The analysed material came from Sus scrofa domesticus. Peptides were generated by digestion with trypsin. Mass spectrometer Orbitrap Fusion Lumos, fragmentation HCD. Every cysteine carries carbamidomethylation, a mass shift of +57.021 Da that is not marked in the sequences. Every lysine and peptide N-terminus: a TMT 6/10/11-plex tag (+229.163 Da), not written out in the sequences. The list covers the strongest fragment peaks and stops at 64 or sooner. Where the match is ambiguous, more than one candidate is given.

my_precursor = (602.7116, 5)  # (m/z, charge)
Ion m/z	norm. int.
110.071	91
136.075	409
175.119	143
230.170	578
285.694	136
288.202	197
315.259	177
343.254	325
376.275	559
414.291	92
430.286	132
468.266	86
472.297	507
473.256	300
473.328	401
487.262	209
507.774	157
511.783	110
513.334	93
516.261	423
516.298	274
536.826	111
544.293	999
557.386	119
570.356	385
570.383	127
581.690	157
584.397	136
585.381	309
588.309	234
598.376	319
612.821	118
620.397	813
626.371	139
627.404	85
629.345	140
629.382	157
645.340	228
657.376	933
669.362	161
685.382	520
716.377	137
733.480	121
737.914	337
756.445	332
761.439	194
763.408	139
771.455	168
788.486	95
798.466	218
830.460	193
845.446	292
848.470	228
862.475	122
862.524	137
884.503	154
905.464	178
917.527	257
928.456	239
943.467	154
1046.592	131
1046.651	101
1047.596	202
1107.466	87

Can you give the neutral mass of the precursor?
3008.522 Da [(m/z − 1.00728) × 5].

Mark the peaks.
376.28 = y1, 513.33 = y2, 570.36 = y3, 685.38 = y4, 798.47 = y5, 468.27 = y6^2, 511.78 = y7^2, 612.82 = y9^2, 669.36 = y10^2, 473.26 = b2, 544.29 = b3, 657.38 = b4, 756.45 = b5, 884.50 = b6, 516.30 = a3, 629.38 = a4, 110.07 = imm. H, 230.17 = tag ion

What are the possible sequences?
ENALVQMADGSQAQLAMSHLN[+0.9840]GHK, 99%

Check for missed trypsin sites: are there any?
None were missed.

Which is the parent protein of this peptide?
Polypyrimidine tract-binding protein 1 (PTBP1, Q29099), residues 401 to 424.

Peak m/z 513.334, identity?
The signal at m/z 513.334 corresponds to y2, namely the last 2 residues (HK), charge 1+.

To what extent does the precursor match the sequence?
Computed m/z 602.7116, giving +0.1 ppm error.